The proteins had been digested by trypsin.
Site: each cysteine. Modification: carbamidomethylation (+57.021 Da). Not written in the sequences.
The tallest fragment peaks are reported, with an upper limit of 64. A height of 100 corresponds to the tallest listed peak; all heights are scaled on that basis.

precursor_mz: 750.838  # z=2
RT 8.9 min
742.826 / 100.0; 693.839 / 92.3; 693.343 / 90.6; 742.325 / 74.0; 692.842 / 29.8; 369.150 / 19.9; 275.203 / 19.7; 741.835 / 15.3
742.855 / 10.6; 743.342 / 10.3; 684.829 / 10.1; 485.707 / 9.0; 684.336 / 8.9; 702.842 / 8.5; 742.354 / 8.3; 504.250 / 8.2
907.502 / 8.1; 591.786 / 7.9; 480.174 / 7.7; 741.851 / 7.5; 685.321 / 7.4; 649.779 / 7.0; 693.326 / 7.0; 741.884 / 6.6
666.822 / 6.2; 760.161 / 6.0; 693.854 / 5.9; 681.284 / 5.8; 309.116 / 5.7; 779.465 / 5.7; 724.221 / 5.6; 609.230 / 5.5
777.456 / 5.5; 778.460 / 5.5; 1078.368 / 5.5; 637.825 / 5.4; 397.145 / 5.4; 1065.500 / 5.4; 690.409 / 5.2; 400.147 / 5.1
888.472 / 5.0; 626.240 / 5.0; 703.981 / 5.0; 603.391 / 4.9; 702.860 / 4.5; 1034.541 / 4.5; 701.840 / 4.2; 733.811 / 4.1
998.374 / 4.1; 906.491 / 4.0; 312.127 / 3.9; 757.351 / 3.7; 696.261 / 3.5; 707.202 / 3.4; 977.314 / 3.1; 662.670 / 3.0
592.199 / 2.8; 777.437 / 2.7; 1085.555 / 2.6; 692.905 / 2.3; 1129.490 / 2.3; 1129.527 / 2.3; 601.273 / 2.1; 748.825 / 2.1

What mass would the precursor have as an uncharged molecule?
Neutral mass: 1499.661 Da; formula: (m/z − 1.00728) × 2.

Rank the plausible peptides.
QGNS(ph)QESSNTIKK
Probability correct: 99%

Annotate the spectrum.
275.203 is y2 | 369.150 is b4-H3PO4 | 601.273 is y10²⁺ | 603.391 is y5 | 626.240 is b6-H3PO4 | 637.825 is y12-H3PO4²⁺ | 649.779 is y11-NH3²⁺ | 690.409 is y6 | 701.840 is precursor-H3PO4²⁺ | 707.202 is b6-NH3 | 724.221 is b6 | 741.835 is precursor-H2O²⁺ | 742.325 is precursor-NH3²⁺ | 742.826 is precursor-NH3²⁺+i | 777.437 is y7 | 888.472 is y8-H2O | 906.491 is y8 | 1034.541 is y9

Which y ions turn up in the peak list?
y2, y5, y6, y7, y8, y9 and y10.

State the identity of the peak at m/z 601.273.
Peak m/z 601.273 -> y10²⁺: the last 10 residues (SQESSNTIKK), charge 2+.

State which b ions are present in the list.
b6.

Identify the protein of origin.
Fanconi anemia group J protein (BRIP1, Q9BX63), residues 223 to 235.